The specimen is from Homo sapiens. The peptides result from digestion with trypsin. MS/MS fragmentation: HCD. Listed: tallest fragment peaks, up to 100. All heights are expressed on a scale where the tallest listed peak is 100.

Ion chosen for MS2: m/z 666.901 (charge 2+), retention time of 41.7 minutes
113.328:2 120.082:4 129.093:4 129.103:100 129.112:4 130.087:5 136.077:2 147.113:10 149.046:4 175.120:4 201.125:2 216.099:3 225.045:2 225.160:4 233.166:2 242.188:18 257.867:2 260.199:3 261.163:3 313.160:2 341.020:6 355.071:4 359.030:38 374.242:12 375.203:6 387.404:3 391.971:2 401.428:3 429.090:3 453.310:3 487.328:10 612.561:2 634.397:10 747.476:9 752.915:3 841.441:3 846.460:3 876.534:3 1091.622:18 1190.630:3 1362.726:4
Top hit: LKSQEIFLNLK
Est. probability: 99%
Modified residues: none
Protein's organism: Homo sapiens
Precursor neutral mass: 1331.787 Da
Peak identities: imm. F at 120.082, y1-H2O at 129.103, y1-NH3 at 130.087, y1 at 147.113, b2-NH3 at 225.160, b2 at 242.188, y2 at 260.199, y3 at 374.242, internal FLN at 375.203, y4 at 487.328, y5 at 634.397, y6 at 747.476, y7 at 876.534, y9 at 1091.622